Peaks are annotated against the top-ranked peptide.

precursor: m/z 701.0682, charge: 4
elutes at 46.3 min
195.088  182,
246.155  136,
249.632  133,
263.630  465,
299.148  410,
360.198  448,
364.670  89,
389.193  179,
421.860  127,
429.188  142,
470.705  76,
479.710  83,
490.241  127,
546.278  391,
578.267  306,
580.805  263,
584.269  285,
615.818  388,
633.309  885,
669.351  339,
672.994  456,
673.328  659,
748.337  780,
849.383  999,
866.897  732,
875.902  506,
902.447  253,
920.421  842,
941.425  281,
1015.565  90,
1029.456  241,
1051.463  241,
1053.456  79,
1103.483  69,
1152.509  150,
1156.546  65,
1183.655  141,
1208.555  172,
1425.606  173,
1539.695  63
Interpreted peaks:
y3	360.198
y4	546.278
y5	633.309
y6	748.337
y7	849.383
y8	920.421
y9	1051.463
y10	1152.509
y13	1425.606
b2	195.088
b4	389.193
b5^2	263.630
b6^2	299.148
b7^2	364.670
b8^2	429.188
b9^2	479.710
b10	1029.456
b12^3	421.860
b17^2	875.902
b17^3	584.269
b18^2	941.425
b9-H2O^2	470.705
b17-H2O^2	866.897
Best hit: HGPPHAMETAPHLGSETMATDSWGQR (prob. 0.99)
Formula: C118H177N37O39S2
Calculated monoisotopic mass: 2800.2446 Da
Backbone bonds with an ion: 18 of 25
Protein match: Zinc finger protein 646 (Zfp646, Q6NV66)
Location: 97-122
Organism: Mus musculus
Observed mass: 2800.244 Da
Order taken from the database: H1-G2, P11-H12, G14-E16, G24-R26

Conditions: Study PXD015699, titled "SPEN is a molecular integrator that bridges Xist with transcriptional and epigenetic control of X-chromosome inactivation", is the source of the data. Sample: Mus musculus. Recorded for this sample: material: nuclear extract; extract: GFP-trap immunoprecipitate. Digest: trypsin. MS/MS on Q Exactive HF-X, fragmentation by HCD.